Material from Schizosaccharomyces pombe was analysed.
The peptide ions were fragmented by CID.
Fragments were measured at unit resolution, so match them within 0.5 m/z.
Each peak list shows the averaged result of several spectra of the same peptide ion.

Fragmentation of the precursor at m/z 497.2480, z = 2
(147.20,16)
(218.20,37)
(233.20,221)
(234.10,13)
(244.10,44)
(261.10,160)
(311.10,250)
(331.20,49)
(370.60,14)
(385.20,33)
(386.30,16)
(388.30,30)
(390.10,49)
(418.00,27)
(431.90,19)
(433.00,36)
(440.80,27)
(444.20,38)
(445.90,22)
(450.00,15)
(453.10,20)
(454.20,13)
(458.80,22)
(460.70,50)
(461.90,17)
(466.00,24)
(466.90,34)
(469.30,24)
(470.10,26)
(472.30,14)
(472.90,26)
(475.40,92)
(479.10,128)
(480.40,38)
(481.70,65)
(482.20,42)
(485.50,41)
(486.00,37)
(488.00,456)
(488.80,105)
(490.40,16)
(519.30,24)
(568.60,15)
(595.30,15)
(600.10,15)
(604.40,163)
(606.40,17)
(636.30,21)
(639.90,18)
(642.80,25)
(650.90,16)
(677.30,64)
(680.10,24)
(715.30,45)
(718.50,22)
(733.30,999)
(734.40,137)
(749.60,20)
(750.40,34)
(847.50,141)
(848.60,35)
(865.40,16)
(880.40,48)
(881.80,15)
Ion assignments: 244.10 [y2 +PK], 331.20 [y3 +S], 388.30 [y4 +G], 475.40 [y5 +S], 604.40 [y6 +E], 733.30 [y7 +E], 880.40 [y8 +F], 440.80 [y8²⁺], 261.10 [b2 +LF], 390.10 [b3 +E], 519.30 [b4 +E], 750.40 [b7 +SGS], 847.50 [b8 +P], 715.30 [y7-H2O], 233.20 [a2], 488.00 [parent-H2O²⁺], 734.40 [y7 isotope], 848.60 [b8 isotope]
Putative IDs:
- LFEESGSPK, probability 99%
Modifications: none
Elemental formula: C44H68N10O16
Share of listed intensity explained: 64%
Bonds covered: 8 of 8
Protein: TATA-binding protein-associated factor mot1 (mot1, O43065)